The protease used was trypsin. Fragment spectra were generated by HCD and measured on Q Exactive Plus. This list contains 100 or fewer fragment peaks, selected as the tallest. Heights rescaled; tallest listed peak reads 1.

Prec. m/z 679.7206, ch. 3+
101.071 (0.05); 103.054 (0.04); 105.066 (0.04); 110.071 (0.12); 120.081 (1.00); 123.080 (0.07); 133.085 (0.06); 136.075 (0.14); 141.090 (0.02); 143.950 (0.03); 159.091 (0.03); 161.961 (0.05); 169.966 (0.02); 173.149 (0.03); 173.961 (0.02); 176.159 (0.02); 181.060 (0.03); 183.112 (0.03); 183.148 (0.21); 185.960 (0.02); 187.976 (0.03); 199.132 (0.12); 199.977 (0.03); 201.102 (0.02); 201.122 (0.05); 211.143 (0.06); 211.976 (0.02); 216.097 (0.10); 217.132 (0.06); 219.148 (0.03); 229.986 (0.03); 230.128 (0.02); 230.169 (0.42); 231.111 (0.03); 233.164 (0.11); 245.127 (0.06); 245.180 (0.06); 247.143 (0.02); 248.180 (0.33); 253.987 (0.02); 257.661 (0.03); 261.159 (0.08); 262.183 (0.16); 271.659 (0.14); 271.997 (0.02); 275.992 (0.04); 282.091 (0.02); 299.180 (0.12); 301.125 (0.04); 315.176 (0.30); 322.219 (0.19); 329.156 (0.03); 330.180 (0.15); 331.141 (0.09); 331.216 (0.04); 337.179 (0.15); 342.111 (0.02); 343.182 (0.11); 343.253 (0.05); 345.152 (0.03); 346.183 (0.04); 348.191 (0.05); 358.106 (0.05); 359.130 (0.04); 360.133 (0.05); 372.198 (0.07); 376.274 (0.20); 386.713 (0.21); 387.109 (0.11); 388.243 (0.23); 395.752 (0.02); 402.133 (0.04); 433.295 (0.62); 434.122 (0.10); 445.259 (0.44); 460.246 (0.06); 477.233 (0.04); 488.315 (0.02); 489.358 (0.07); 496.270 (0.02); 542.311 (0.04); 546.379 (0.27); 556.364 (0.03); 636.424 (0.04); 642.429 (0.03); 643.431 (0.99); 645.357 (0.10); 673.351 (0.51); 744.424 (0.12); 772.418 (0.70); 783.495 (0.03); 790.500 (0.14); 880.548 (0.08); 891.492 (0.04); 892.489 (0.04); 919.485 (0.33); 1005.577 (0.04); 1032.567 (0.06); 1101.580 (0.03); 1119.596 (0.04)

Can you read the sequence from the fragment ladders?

The neutral mass calculated from the precursor m/z 679.7206 and charge 3+ is 2036.140 Da.

y series, read from the C-terminus, beginning at water plus a proton (19.018):
y1 376.274: +357.256 = K(+229.16)
y2 433.295: +57.021 = G
y3 546.379: +113.084 = L/I
y4 643.431: +97.052 = P
y5 790.500: +147.069 = F
From the final y ion to the full peptide (MH+): 1246.65 = residues left unassigned

b series, N-terminal end first, starting from the mass of a proton (1.007):
b1 331.216: +330.209 = T with the terminal +229.16
b2 445.259: +114.043 = N
b3 542.311: +97.052 = P
b4 673.351: +131.040 = M
b5 772.418: +99.067 = V
b6 919.485: +147.067 = F
b7 1032.567: +113.082 = L/I
b8 1119.596: +87.029 = S

The complement of y 790.500 lies 128.06 from b 1119.596: Q

It matches (tmt)-TNPMVFLSQFPLGK(tmt), which is 2036.153 Da by calculation. Caveat: nothing in these steps tells L from I.

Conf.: 99%
Fragment ions:
- y1 +K(tmt), 376.274
- y2 +G, 433.295
- y3 +L, 546.379
- y4 +P, 643.431
- y4^2+, 322.219
- y5 +F, 790.500
- y5^2+, 395.752
- b1 +(tmt)-T, 331.216
- b2 +N, 445.259
- b3 +P, 542.311
- b4 +M, 673.351
- b5 +V, 772.418
- b6 +F, 919.485
- b7 +L, 1032.567
- b8 +S, 1119.596
- a4, 645.357
- a5, 744.424
- a6, 891.492
- int. LS-18, 183.112
- int. PL-28, 183.148
- int. LS, 201.122
- int. PL, 211.143
- int. SQ, 216.097
- int. FP-28, 217.132
- int. VF-28, 219.148
- int. FL-28, 233.164
- int. FP, 245.127
- int. VF, 247.143
- int. FL, 261.159
- int. FLS-18, 330.180
- int. FLS, 348.191
- immonium Q, 101.071
- immonium F, 120.081
- whole tag, 230.169
- a6 13C, 892.489